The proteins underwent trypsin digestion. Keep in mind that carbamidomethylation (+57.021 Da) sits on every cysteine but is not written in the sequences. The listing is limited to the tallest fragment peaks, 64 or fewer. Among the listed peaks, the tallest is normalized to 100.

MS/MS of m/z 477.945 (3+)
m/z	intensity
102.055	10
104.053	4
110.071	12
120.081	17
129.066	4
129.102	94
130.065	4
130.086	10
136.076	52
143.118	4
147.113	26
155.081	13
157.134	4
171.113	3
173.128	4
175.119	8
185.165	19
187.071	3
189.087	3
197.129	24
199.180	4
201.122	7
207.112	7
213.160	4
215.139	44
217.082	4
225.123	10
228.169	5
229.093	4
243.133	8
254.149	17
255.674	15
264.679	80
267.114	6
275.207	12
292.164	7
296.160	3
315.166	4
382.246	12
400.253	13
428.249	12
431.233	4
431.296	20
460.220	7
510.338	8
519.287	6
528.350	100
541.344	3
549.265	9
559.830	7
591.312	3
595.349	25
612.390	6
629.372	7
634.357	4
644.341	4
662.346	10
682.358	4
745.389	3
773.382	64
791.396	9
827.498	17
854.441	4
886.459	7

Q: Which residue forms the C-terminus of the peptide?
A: Lysine, i.e. K.

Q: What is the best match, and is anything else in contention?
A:
- ELAYKGQ(deam)IPGVKK (0.99)

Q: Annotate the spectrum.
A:
147.11	y1
275.21	y2
431.30	y4
528.35	y5
264.68	y5^2+
827.50	y8
559.83	y10^2+
595.35	y11^2+
243.13	b2
662.35	b6
791.40	b7
129.10	y1-H2O
130.09	y1-NH3
225.12	b2-H2O
296.16	b3-H2O
644.34	b6-H2O
773.38	b7-H2O
886.46	b8-H2O
634.36	b12-H2O^2+
102.06	a1
215.14	a2
155.08	PG internal
187.07	GQ(deam) internal
228.17	VK internal
254.15	PGV internal
292.16	YK internal
315.17	KGQ(deam) internal
382.25	PGVK internal
428.25	KGQ(deam)I internal
136.08	Y immonium

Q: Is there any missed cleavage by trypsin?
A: The count is 2, after K5 and K12.

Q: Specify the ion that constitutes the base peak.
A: The ion y5 gives the peak at m/z 528.350; it corresponds to the last 5 residues (PGVKK), charge 1+.

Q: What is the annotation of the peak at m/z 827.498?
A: The peak at m/z 827.498 is the ion y8, which here means the last 8 residues (GQIPGVKK), charge 1+.

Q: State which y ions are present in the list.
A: y1, y2, y4, y5, y8, y10 and y11.